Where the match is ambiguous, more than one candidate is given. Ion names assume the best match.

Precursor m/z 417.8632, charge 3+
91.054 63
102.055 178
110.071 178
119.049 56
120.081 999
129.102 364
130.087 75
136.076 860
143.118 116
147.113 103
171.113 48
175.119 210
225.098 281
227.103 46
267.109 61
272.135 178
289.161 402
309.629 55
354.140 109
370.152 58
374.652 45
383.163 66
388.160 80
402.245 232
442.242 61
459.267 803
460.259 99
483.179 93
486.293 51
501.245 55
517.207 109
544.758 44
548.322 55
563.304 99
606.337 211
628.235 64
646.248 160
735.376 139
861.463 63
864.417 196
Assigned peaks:
175.119,y1
289.161,y2
402.245,y3
459.267,y4
606.337,y5
735.376,y6
864.417,y7
501.245,y8 2+
544.758,y9 2+
388.160,b3
517.207,b4
646.248,b5
272.135,y2-NH3
442.242,y4-NH3
370.152,b3-H2O
628.235,b5-H2O
143.118,internal GL-CO
171.113,internal GL
225.098,internal SH
267.109,internal HE
354.140,internal SHE
483.179,internal SHEQ(deam)
102.055,imm. E
110.071,imm. H
120.081,imm. F
136.076,imm. Y
Candidate: YSHEQ(deam)FGLNR, probability 99%
PTMs: deamidation on Q5
Calculated monoisotopic mass: 1250.5680 Da
Precursor error: -0.2 ppm
Matched intensity: 83%
Backbone bonds with an ion: 9 of 9
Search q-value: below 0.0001
Taxon: Sordaria macrospora
Order not fixed by the main ion series: none

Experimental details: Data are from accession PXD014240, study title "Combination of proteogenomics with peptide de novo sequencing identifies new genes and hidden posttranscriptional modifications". Organism: Sordaria macrospora. The sample: strain: R19027 (wild type); genotype: wild type; genome: PRJNA391581; material: mycelium; time: 7 days; medium: BMM liquid medium; method: trypsin digestion, pH 8. Digest: trypsin.